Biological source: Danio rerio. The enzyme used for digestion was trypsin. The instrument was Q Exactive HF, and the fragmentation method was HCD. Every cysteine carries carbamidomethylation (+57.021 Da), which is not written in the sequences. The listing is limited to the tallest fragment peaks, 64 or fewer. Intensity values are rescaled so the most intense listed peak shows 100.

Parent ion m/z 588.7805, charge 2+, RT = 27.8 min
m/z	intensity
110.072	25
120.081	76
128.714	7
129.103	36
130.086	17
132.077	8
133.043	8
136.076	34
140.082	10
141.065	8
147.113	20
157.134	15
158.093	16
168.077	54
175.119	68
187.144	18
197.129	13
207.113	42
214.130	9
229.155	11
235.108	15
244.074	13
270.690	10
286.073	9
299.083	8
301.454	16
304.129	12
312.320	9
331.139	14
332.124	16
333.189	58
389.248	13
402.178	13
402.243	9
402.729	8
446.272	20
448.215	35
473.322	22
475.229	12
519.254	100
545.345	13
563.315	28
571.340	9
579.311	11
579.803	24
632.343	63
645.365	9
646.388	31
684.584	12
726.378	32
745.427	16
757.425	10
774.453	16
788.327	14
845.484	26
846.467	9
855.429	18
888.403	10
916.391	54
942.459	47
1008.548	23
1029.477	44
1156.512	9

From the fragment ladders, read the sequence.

Precursor m/z = 588.7805, charge = 2+, neutral mass = 1175.546 Da.

y ions in order from the C-terminus, measured from water plus a proton (19.018):
y1 175.119: +156.101 = R
y3 389.248: +214.129 = a gap consistent with L/I + T
y5 563.315: +174.067 = tentatively S + S
y6 726.378: +163.063 = Y
y7 855.429: +129.051 = E
y8 942.459: +87.030 = S
y9 1029.477: +87.018 = S
From the final y ion to the full peptide (MH+): 147.08 = F

That gives FSSEY<gap 174.067><gap 214.129>R; these steps do not settle the rest.

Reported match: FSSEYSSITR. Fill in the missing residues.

The gap of 174.067 is SS, calculated 174.064.
The gap of 214.129 is IT, calculated 214.132.
Calculated mass 1175.546 Da; observed 1175.546 Da.

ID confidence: 99%
Fragment assignments: 175.12 (y1), 389.25 (y3), 563.32 (y5), 726.38 (y6), 855.43 (y7), 942.46 (y8), 1029.48 (y9), 235.11 (b2), 158.09 (y1-NH3), 304.13 (b3-H2O), 207.11 (a2), 120.08 (imm(F)), 136.08 (imm(Y))